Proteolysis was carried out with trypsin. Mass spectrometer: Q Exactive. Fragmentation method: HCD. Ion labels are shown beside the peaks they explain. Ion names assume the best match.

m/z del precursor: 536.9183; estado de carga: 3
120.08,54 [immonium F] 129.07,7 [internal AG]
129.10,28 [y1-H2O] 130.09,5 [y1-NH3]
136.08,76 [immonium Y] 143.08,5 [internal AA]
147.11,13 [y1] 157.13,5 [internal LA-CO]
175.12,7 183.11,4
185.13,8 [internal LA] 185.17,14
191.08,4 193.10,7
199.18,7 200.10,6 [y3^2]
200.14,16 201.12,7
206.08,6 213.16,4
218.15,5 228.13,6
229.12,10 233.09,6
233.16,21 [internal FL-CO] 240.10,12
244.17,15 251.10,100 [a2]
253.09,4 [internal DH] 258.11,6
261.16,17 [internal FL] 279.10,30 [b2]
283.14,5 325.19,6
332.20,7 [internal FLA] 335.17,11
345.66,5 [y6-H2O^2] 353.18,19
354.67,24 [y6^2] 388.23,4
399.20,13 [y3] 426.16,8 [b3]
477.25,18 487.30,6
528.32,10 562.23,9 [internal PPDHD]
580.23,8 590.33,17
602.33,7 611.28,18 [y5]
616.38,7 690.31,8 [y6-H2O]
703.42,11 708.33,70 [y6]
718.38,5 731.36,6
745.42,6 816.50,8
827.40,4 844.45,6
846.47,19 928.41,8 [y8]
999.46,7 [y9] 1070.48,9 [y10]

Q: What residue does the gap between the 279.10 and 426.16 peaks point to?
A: The separation is 147.06, consistent with phenylalanine (F) at residue mass 147.07.

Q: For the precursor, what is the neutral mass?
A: Evaluating 3 × (m/z − 1.00728) gives 1607.733 Da.

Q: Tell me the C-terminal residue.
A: K, lysine.

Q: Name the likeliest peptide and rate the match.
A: DYFLAAGYPPDHDK
Posterior probability: 0.99

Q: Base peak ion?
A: The ion observed at m/z 251.10 is a2. It represents the first 2 residues (DY), charge 1+, minus CO.